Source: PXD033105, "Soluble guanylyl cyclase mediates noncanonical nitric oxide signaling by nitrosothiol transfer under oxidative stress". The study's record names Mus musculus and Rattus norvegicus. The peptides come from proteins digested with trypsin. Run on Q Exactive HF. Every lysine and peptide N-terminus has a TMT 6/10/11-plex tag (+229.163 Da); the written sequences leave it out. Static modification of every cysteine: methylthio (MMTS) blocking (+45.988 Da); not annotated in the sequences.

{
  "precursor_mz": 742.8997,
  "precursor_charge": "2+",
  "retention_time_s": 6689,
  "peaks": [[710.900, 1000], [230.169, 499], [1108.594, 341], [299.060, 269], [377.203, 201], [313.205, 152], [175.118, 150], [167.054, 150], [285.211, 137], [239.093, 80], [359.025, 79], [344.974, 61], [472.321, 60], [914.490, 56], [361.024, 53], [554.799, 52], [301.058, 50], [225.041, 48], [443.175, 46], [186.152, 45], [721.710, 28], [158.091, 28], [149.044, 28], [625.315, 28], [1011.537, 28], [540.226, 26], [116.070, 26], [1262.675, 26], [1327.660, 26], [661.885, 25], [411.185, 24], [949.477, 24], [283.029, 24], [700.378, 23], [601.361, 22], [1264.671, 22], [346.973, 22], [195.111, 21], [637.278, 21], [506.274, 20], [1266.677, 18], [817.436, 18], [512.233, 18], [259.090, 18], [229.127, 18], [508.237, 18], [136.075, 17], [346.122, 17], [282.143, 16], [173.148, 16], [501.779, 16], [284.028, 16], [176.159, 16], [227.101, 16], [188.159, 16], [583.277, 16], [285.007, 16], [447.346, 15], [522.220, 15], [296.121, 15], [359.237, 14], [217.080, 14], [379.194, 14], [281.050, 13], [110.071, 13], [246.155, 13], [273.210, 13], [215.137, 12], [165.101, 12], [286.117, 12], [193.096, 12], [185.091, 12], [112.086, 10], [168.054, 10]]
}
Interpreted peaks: 175.12 (y1); 246.16 (y2); 359.24 (y3); 472.32 (y4); 601.36 (y5); 817.44 (y7); 914.49 (y8); 1011.54 (y9); 506.27 (y9(2+)); 1108.59 (y10); 554.80 (y10(2+)); 377.20 (b1); 158.09 (y1-NH3); 229.13 (y2-NH3); 949.48 (b7-CH4SO); 710.90 (prec-CH4SO(2+)); 282.14 (internal PPS); 346.12 (internal SEE); 379.19 (internal PPPS); 411.19 (internal PPSE); 443.18 (internal PSEE); 508.24 (internal PPPSE); 540.23 (internal PPSEE); 637.28 (internal PPPSEE); 112.09 (imm R-NH3); 230.17 (intact tag)
Rank 1: M[+15.9949]PPPSEELLAR
Probability correct: 99%
Not ruled out: none
Calculated mass: 1483.7908 Da | Share of listed intensity explained: 60% | Bonds covered: 9 of 10 | Source protein: Peptide chain release factor 1-like, mitochondrial (Mtrf1l, Q4V7E5) | Position in protein: 21-31 | Protein's organism: Rattus norvegicus | Measured neutral mass: 1483.785 Da | Residues whose order the peaks leave open: S5-E6